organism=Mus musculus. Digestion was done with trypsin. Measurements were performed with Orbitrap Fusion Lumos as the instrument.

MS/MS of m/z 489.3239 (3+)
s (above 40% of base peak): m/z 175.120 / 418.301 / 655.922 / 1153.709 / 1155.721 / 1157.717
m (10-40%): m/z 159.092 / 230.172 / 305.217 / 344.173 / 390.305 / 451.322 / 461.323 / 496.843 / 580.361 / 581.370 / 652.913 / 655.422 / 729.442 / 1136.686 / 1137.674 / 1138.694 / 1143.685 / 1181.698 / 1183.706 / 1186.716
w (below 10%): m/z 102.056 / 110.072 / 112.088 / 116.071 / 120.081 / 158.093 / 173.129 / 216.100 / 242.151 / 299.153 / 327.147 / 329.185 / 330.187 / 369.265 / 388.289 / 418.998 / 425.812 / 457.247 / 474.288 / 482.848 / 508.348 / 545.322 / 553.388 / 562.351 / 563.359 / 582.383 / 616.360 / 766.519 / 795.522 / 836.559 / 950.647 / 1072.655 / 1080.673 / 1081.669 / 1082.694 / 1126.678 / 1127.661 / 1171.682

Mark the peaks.
175.120 [y1] | 496.843 [b4++] | 159.092 [imm. W] | 461.323 [b3++] | 305.217 [cleaved tag] | 729.442 [y6] | 344.173 [y2-NH3] | 616.360 [y5] | 553.388 [b5++] | 369.265 [b1++] | 158.093 [y1-NH3] | 545.322 [y4] | 425.812 [b2++] | 474.288 [y3] | 112.088 [imm. R-NH3]

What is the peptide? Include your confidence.
(tmtpro)-K(tmtpro)IAALWR, 99%

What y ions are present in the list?
y1, y3, y4, y5 and y6.